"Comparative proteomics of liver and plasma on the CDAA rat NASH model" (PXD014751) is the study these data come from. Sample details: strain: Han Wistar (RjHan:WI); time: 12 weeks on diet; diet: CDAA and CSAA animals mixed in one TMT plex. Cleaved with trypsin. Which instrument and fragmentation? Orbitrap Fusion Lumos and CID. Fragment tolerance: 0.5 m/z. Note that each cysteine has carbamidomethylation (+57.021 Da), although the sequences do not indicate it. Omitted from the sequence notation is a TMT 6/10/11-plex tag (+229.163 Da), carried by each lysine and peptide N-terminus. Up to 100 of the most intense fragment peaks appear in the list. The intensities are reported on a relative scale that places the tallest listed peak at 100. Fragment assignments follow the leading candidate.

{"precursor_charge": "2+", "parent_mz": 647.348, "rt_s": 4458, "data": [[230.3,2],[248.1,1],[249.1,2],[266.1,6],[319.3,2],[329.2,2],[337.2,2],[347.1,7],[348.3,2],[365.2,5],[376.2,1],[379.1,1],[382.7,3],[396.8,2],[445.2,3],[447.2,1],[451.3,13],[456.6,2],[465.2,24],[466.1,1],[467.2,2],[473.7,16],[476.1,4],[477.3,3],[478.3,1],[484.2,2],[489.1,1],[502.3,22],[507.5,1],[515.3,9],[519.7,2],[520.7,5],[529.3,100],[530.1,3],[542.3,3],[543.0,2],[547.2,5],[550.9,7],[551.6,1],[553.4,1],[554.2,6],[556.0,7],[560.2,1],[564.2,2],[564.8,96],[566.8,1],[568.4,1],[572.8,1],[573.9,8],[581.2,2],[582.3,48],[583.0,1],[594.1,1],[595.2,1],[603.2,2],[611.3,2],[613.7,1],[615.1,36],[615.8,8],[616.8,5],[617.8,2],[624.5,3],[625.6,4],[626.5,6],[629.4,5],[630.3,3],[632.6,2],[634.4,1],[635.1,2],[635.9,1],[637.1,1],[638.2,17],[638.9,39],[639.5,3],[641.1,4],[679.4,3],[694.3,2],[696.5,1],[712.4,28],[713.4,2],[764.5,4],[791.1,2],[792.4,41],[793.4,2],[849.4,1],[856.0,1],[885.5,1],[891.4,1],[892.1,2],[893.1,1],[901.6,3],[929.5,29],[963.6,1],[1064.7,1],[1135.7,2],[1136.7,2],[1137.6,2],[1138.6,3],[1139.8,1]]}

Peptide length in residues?
Number of residues: 9.

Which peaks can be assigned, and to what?
b7²⁺ = 529.3 | b8²⁺ = 564.8 | b3 = 582.3 | b5 = 792.4 | y5 = 615.1 | b6 = 929.5 | y6 = 712.4 | b6²⁺ = 465.2 | y4 = 502.3 | p-H2O²⁺ = 638.2 | y3-H2O = 347.1 | a3 = 554.2 | y3 = 365.2 | a5 = 764.5 | b2 = 445.2 | a6 = 901.6 | b4 = 679.4 | b3-H2O = 564.2 | b5 13C = 793.4 | y6 13C = 713.4

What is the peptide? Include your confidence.
TNHPLHQAF [99%]